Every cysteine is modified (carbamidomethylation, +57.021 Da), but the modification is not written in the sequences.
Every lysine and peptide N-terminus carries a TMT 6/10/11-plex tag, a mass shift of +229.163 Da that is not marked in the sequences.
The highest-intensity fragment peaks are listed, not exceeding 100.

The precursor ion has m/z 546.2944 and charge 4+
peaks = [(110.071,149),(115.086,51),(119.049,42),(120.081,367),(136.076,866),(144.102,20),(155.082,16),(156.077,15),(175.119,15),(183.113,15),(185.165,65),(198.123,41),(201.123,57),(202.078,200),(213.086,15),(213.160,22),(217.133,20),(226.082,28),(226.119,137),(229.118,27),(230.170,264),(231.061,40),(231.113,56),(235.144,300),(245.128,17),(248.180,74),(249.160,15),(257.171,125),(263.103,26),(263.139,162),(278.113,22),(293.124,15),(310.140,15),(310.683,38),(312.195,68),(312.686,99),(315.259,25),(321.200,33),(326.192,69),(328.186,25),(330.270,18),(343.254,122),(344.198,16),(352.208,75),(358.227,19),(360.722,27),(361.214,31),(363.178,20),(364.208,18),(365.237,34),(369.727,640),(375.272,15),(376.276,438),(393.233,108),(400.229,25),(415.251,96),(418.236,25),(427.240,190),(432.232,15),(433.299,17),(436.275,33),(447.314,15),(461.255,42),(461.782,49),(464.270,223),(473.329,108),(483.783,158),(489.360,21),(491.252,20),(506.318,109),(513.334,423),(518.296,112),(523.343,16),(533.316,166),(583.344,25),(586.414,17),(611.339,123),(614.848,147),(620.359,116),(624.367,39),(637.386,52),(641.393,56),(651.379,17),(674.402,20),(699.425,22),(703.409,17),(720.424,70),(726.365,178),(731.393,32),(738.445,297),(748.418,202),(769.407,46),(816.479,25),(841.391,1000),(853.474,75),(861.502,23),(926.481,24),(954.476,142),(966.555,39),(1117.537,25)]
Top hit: YAFDDIYVIDPQHK, 99%
Formula: C97[13C]8H154N20[15N]2O28 | Theoretical neutral mass: 2181.1512 Da | Explained intensity: 76% | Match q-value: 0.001
Annotated peaks: 110.071 is imm H, 120.081 is imm F, 136.076 is imm Y, 185.165 is int VI-CO, 198.123 is int PQ-CO, 201.123 is int DI-CO, 213.086 is int DP, 213.160 is int VI, 226.119 is int PQ, 229.118 is int DI, 230.170 is cleaved tag, 231.061 is int DD, 235.144 is int YV-CO, 257.171 is y2^2, 263.103 is int FD, 263.139 is int YV, 312.686 is y3-NH3^2, 321.200 is y3^2, 328.186 is int VID, 361.214 is y4-NH3^2, 363.178 is int PQH, 365.237 is a1, 369.727 is y4^2, 376.276 is y1, 393.233 is b1, 418.236 is y5-H2O^2, 427.240 is y5^2, 436.275 is a2, 464.270 is b2, 483.783 is y6^2, 491.252 is int DIYV, 513.334 is y2, 533.316 is y7^2, 583.344 is a3, 611.339 is b3, 614.848 is y8^2, 624.367 is y3-NH3, 641.393 is y3, 726.365 is b4, 738.445 is y4, 841.391 is b5, 853.474 is y5, 926.481 is a6, 954.476 is b6, 966.555 is y6, 1117.537 is b7

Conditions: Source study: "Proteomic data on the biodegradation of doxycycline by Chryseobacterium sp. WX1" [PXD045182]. Derived from Chryseobacterium sp. P567. The sample: strain: WX1; material: cells; time: 24 h; medium: doxycycline degradation medium. The protease here was trypsin. The fragmentation method was HCD, and the measurements were made on Orbitrap Exploris 480.